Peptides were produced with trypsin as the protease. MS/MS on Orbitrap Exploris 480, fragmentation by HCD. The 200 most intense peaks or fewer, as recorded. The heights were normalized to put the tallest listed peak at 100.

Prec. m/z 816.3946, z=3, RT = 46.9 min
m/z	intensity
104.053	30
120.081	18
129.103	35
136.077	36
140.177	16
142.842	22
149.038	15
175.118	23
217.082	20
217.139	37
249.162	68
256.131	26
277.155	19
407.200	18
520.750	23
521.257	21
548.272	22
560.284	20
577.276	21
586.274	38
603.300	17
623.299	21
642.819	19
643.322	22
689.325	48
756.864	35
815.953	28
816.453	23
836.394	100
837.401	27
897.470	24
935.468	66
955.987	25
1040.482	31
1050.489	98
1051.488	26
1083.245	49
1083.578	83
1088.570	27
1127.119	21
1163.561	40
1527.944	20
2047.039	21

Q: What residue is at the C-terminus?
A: Arginine, R.

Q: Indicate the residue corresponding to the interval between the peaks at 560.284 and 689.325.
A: Peak-to-peak difference 129.041; matches glutamate (E), residue mass 129.043.

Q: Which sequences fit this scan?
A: PASPDKDTLDMLLDVFEQEQR
Estimated probability: 90%

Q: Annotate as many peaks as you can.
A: y1 at 175.118; y4 at 560.284; y5 at 689.325; y6 at 836.394; y7 at 935.468; y8 at 1050.489; y9 at 1163.561; b3 at 256.131; b10 at 1040.482; b10 2+ at 520.750; b11 2+ at 586.274; b12 2+ at 642.819; b14 2+ at 756.864; b11-H2O 2+ at 577.276; int(DT) at 217.082; immonium M at 104.053; immonium F at 120.081; b12 2+ M+1 at 643.322; y6 M+1 at 837.401; y8 M+1 at 1051.488

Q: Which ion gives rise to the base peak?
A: The signal at m/z 836.394 corresponds to y6, namely the last 6 residues (FEQEQR), charge 1+.